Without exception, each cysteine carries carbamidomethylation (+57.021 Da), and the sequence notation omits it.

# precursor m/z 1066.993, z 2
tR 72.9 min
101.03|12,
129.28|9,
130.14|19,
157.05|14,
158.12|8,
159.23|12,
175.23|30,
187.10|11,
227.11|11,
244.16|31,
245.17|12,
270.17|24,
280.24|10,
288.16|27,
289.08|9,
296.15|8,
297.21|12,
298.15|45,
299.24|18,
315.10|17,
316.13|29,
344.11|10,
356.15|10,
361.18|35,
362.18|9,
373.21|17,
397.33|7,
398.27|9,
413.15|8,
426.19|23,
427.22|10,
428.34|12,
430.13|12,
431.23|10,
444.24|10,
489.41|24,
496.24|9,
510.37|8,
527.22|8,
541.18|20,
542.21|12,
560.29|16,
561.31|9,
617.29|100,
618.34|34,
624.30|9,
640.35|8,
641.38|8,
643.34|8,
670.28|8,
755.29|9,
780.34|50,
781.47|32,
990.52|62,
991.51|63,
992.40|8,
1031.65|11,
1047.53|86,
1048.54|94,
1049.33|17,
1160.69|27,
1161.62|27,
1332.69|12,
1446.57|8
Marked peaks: y1 +R (175.23), y2 +W (361.18), y4 +AQ (560.29), y5 +G (617.29), y6 +Y (780.34), y8 +PL (990.52), y9 +G (1047.53), y10 +L (1160.69), b2 +EW (316.13), b3 +Q (444.24), y1-H2O (157.05), y2-NH3 (344.11), b2-H2O (298.15), b3-H2O (426.19), b4-H2O (541.18), b5-H2O (670.28), a2 (288.16), imm. W (159.23), y2 isotope (362.18), y5 isotope (618.34), y6 isotope (781.47)
What it could be:
1) EWQDENGNLGPLYGAQWR - very high, 99%
Modified residues: none
Formula: C95H133N27O30
Monoisotopic mass: 2131.9712 Da
Cleavages seen: 10 of 17
From protein: thymidylate synthase (SPN3US_0229, G5DEX2)
Protein positions: 75-92
Organism: Salmonella phage
Observed mass: 2131.971 Da

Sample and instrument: Material from Salmonella phage SPN3US was analysed. Cells pelleted, boiled in SDS buffer, separated on 12% SDS-PAGE, each lane cut into six slices, reduced (TCEP), alkylated (iodoacetamide), trypsin digested in gel; HPLC-ESI-MS/MS on Orbitrap Fusion Lumos. Sample details: material: cells; medium: M9CA medium with glucose. Proteolysis was carried out with trypsin. Spectrometer: Orbitrap Fusion Lumos. Fragment m/z values are accurate only to about 0.5.